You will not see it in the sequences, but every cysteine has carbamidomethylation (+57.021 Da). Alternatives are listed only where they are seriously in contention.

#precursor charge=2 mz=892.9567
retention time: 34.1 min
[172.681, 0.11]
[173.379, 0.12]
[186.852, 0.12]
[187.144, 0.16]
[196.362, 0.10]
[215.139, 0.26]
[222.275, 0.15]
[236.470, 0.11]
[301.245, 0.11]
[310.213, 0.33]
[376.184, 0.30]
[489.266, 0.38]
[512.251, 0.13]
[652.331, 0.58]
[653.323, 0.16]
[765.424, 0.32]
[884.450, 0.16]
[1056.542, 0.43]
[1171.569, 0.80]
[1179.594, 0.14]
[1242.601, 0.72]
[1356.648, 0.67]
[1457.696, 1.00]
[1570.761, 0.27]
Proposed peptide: LTITNADYQIYLNDK, probability 99%
Precursor error: -0.2 ppm | Share of listed intensity explained: 84% | Cleavages seen: 10 of 14 | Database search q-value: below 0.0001 | Neutral mass: 1783.899 Da
Interpreted peaks: y12+ at 1457.696; y9+ at 1171.569; y10+ at 1242.601; y11+ at 1356.648; y5+ at 652.331; y8+ at 1056.542; y4+ at 489.266; b3-H2O+ at 310.213; y6+ at 765.424; y3+ at 376.184; y13+ at 1570.761; b2+ at 215.139; a2+ at 187.144; precursor-NH3++ at 884.450

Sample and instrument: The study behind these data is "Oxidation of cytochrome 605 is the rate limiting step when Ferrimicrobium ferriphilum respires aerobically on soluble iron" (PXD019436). Taxonomy: Ferrimicrobium acidiphilum DSM 19497. Recorded for this sample: strain: DSM 19497; material: cells. Digestion enzyme: trypsin. How were the spectra acquired? On Orbitrap Fusion, using HCD.